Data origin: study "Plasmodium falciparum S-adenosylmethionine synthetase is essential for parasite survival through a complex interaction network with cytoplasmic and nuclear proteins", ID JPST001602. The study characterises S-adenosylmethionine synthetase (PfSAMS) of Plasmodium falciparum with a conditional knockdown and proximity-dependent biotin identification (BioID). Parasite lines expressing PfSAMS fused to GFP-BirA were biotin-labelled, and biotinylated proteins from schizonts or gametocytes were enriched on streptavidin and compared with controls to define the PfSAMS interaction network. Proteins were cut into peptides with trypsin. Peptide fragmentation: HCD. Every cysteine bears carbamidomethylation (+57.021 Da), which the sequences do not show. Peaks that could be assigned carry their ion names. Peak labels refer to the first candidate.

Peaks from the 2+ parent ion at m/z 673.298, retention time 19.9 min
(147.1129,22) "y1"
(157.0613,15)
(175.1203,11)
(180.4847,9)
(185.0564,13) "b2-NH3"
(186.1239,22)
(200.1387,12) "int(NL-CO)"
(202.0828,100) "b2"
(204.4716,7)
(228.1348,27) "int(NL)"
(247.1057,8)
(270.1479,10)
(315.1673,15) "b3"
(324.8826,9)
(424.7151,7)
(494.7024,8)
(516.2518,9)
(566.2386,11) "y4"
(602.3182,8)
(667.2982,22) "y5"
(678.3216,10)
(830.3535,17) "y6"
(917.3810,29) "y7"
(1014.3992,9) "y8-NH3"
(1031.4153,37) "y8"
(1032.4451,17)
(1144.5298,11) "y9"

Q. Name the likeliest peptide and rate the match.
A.
#1 SNLNSYTCCVK: 99%

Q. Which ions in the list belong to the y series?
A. y1, y4, y5, y6, y7, y8 and y9.

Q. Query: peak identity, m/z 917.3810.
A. mz=917.3810; ion=y7; description=the last 7 residues (SYTCCVK), charge 1+